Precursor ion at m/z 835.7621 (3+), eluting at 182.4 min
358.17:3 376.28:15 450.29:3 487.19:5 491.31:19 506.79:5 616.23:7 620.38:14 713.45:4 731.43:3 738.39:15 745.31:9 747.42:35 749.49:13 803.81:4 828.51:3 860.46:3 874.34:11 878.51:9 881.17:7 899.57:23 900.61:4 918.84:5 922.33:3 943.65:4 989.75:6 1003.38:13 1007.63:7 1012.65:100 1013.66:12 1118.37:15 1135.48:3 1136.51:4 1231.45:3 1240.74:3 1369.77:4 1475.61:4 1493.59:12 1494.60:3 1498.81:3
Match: [+229.1629]-ILGSLDALPMEEEEEEDK[+229.1629] (99%)
Modifications: a TMT 6/10/11-plex tag on the N-terminus and a TMT 6/10/11-plex tag on K18 | Chemical formula: C102[13C]8H179N21[15N]2O40S | Backbone bonds with an ion: 12 of 17 | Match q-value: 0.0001 | Source protein: Cell division cycle-associated protein 7 (CDCA7, Q9BWT1) | Organism: Homo sapiens | Observed mass: 2504.264 Da
Assigned peaks: 1012.65 b8, 747.42 y10++, 899.57 b7, 491.31 y2, 738.39 y10-H2O++, 376.28 y1, 620.38 y3, 749.49 y4, 1013.66 b8 M+1, 1493.59 y10, 878.51 y5, 1007.63 y6, 713.45 b5, 803.81 y11++, 1136.51 y7, 1369.77 b11, 943.65 b15++, 900.61 b7 M+1, 1475.61 y10-H2O, 1240.74 b10, 450.29 b7++, 860.46 y5-H2O, 731.43 y4-H2O, 828.51 b6, 1494.60 y10 M+1, 1498.81 b12

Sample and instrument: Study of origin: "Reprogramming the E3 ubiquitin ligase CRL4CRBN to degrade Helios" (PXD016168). The sample was taken from Homo sapiens. Recorded for this sample: run type: fraction series; strain: Jurkat; material: cells; health: T-cell acute lymphoblastic leukemia cell line; time: 4 hours; tmt channels: vehicle (DMSO) x3, ALV1 1 µM, ALV2 1 µM; fraction: 3. Protein digestion was performed with trypsin. Run on Orbitrap Fusion Lumos, fragmented with CID. Low-resolution MS/MS; allow 0.5 m/z on fragment masses.